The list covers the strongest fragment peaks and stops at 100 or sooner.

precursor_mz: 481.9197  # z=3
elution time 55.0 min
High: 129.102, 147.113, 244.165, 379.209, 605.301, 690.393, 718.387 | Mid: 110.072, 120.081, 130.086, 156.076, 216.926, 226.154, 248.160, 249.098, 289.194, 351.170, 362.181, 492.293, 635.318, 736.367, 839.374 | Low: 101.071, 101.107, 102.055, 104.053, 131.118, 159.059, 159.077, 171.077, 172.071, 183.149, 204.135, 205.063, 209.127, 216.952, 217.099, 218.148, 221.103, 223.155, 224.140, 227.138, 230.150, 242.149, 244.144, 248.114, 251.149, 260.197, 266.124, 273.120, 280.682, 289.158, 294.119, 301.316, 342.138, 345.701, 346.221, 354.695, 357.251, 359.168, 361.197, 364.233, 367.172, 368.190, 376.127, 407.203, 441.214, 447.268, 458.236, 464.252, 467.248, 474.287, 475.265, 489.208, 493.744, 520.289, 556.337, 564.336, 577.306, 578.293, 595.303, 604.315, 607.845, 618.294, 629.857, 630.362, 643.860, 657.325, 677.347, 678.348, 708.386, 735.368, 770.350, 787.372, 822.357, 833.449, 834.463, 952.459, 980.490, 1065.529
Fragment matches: 147.113 y1 +K; 248.160 y2 +T; 351.170 y3 +C; 464.252 y4 +L; 578.293 y5 +N; 635.318 y6 +G; 736.367 y7 +T; 839.374 y8 +C; 952.459 y9 +L; 1065.529 y10 +I; 242.149 b2 +IQ; 379.209 b3 +H; 492.293 b4 +I; 708.386 b6 +LC; 354.695 b6²⁺; 980.490 b9 +TGN; 129.102 y1-H2O; 130.086 y1-NH3; 230.150 y2-H2O; 618.294 y6-NH3; 822.357 y8-NH3; 657.325 y12-NH3²⁺; 224.140 b2-H2O; 361.197 b3-H2O; 362.181 b3-NH3; 474.287 b4-H2O; 475.265 b4-NH3; 273.120 int TGN; 364.233 int HIL; 376.127 int CTGN; 101.071 immonium Q; 101.107 immonium K; 110.072 immonium H
Possible peptides:
  IQHILCTGNLCTK - almost certain, 99%
Elemental formula: C61H106N18O18S2 | Calculated mass: 1442.7374 Da | Precursor mass error: -0.1 ppm | Share of listed intensity explained: 36% | Bond coverage: 11 of 12 | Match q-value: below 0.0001 | Protein match: Vacuolar protein sorting-associated protein 29 (Vps29, Q9QZ88) | Measured neutral mass: 1442.737 Da

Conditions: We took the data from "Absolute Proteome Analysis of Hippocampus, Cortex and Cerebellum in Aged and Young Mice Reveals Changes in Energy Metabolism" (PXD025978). The sample analysed here came from Mus musculus. Experimental condition: strain: C57BL/10J; extract: SDS lysate, MED FASP LysC and trypsin digest. Protease used: trypsin. Spectra were recorded on Q Exactive HF using HCD fragmentation.